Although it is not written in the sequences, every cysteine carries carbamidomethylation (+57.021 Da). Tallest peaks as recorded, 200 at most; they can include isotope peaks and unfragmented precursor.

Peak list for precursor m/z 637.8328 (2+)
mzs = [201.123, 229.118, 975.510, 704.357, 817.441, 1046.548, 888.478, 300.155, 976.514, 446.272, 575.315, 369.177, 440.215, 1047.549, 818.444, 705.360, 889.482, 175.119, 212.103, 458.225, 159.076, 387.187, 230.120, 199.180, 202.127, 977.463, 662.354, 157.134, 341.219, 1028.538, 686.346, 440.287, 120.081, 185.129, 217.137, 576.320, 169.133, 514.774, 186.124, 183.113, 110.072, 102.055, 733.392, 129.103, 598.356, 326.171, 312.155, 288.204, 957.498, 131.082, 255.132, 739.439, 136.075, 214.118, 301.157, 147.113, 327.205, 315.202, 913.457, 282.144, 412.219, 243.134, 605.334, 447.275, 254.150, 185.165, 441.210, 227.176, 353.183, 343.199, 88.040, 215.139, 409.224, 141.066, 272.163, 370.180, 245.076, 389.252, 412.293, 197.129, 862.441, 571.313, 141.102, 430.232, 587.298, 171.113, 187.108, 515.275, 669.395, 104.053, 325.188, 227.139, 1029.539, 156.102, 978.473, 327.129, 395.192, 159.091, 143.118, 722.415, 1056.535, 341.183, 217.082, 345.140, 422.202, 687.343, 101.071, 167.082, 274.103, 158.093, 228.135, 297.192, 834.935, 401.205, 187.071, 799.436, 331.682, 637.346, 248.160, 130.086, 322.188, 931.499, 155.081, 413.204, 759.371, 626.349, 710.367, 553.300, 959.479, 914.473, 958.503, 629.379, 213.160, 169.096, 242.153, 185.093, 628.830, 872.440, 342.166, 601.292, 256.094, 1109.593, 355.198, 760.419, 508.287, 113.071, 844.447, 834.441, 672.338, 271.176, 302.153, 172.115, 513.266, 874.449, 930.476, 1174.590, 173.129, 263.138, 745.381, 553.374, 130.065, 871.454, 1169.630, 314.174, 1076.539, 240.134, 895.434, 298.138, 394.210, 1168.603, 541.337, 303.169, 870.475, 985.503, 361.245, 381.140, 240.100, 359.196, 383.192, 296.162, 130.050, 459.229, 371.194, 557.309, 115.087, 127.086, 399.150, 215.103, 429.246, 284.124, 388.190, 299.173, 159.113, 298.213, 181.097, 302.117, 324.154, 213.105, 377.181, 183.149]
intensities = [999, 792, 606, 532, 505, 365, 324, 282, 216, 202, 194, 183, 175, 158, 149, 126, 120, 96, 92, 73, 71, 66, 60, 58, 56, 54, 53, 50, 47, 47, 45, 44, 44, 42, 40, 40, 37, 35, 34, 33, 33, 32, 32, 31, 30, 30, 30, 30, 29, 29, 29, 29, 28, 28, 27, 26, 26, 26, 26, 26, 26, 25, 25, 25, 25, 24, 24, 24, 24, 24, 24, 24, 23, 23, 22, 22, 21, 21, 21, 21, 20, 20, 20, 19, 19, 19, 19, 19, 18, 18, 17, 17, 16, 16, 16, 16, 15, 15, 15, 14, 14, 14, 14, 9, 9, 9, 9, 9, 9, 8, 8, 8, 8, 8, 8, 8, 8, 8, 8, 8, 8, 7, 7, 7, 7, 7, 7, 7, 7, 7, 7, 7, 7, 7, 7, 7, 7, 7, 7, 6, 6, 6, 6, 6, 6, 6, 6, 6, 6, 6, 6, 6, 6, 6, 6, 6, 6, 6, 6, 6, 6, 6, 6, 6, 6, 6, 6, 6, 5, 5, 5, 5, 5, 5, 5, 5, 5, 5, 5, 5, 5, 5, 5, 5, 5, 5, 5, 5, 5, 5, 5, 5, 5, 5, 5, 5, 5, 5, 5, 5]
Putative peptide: DLASAIEEGTLR - near certain
Elemental formula: C53H91N15O21; Monoisotopic mass: 1273.6514 Da; Intensity explained: 78%; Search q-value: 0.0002; Neutral mass: 1273.651 Da
Peaks accounted for: 88.040 is a1+, 102.055 is Imm-E, 131.082 is internal-AS-CO, 141.066 is internal-AS-H2O, 157.134 is internal-LA-CO, 158.093 is y1-NH3+, 159.076 is internal-AS, 175.119 is y1+, 185.129 is internal-LA, 187.071 is internal-EG, 197.129 is internal-TL-H2O, 201.123 is a2+, 202.127 is a2+ iso1, 215.139 is internal-TL, 229.118 is b2+, 230.120 is b2+ iso1, 243.134 is internal-IE, 271.176 is y2-NH3+, 272.163 is a3+, 282.144 is b3-H2O+, 288.204 is y2+, 296.162 is internal-AIE-H2O, 300.155 is b3+, 301.157 is b3+ iso1, 314.174 is internal-AIE, 343.199 is internal-LASA, 369.177 is b4-H2O+, 370.180 is b4-H2O+ iso1, 387.187 is b4+, 388.190 is b4+ iso1, 389.252 is y3+, 401.205 is internal-SAIE, 409.224 is y7++, 429.246 is y4-NH3+, 430.232 is a5+, 440.215 is b5-H2O+, 446.272 is y4+, 447.275 is y4+ iso1, 458.225 is b5+, 459.229 is b5+ iso1, 514.774 is y10-H2O++, 515.275 is y10-H2O++ iso1, 553.300 is b6-H2O+, 557.309 is y5-H2O+, 571.313 is b6+, 575.315 is y5+, 576.320 is y5+ iso1, 628.830 is parent-H2O++, 686.346 is y6-H2O+, 704.357 is y6+, 705.360 is y6+ iso1, 799.436 is y7-H2O+, 817.441 is y7+, 818.444 is y7+ iso1, 870.475 is y8-H2O+, 871.454 is y8-NH3+, 888.478 is y8+, 889.482 is y8+ iso1, 957.498 is y9-H2O+, 958.503 is y9-H2O+ iso1, 975.510 is y9+, 976.514 is y9+ iso1, 1028.538 is y10-H2O+, 1029.539 is y10-H2O+ iso1, 1046.548 is y10+, 1047.549 is y10+ iso1

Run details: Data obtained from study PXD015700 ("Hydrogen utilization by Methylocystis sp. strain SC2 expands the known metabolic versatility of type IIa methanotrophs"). Organism: Methylocystis hydrogenophila. Experimental condition: strain: SC2; material: cells. Proteins were subjected to digestion with trypsin. Source instrument: Q Exactive.